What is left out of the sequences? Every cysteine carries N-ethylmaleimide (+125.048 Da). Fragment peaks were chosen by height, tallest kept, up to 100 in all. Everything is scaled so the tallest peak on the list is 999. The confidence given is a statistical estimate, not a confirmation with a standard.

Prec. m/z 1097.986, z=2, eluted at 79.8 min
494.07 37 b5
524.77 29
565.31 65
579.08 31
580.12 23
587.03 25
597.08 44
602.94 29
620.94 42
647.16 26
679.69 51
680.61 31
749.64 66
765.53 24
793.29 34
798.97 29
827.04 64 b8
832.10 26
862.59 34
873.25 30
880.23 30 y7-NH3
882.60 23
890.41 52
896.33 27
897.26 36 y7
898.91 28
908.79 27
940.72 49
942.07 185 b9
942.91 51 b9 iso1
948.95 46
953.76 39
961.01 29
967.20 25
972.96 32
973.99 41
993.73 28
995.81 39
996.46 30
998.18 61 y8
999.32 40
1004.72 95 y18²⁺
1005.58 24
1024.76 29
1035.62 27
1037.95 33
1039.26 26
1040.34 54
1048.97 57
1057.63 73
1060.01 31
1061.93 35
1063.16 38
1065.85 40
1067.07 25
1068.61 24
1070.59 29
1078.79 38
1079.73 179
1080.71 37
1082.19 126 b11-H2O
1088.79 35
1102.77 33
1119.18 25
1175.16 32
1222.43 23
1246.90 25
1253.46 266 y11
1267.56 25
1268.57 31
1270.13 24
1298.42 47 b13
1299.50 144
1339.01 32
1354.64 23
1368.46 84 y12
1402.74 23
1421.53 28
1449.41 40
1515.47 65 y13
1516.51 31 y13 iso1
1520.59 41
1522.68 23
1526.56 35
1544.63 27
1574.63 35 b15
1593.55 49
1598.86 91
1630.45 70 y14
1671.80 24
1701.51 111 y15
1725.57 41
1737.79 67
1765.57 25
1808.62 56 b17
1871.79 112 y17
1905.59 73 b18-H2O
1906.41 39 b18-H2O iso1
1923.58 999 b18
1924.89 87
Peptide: DAHGLADFDGTPTFEYADPR
Confidence in the match: firm, 99%
Mods: none
Matched intensity: 47%
Bonds covered: 12 of 19
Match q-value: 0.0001
Measured neutral mass: 2193.957 Da
Stretches of unproven order: D1-A2, G4-L5, G10-P12, F14-E15, Y16-A17, P19-R20

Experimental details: Peptides were generated by digestion with trypsin. The fragmentation method was CID, and the measurements were made on Orbitrap Fusion Lumos. The fragment scans are low resolution (about ±0.5 m/z).